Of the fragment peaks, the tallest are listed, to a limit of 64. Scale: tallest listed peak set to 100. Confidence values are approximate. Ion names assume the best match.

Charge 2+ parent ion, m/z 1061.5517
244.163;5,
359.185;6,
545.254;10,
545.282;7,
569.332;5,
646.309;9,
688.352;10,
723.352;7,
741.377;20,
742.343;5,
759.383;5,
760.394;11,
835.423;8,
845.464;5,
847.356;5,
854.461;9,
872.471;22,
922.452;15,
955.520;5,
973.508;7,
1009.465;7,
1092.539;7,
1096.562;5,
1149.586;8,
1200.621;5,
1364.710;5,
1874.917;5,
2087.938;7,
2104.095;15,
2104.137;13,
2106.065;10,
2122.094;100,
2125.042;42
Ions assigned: 244.16 y2 +PK | 688.35 y6 | 835.42 y7 +F | 922.45 y8 +S | 1092.54 y10 +GI | 1149.59 y11 +G | 545.25 b5 | 646.31 b6 +T | 759.38 b7 +L | 872.47 b8 +I | 973.51 b9 +T | 741.38 b7-H2O | 854.46 b8-H2O | 955.52 b9-H2O | 2122.09 prec
Ranking:
#1 SESLQTLITGGISFDTLDPK, probability 99%
Formula: C93H152N22O34
Precursor error: +2.2 ppm
Backbone bonds with an ion: 10 of 19
Observed mass: 2121.089 Da

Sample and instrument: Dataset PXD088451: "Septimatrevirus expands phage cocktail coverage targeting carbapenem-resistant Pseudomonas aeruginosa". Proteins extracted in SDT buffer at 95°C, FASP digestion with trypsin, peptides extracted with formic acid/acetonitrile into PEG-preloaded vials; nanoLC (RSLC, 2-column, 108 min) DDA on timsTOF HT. The protease here was trypsin. Data acquired on timsTOF HT.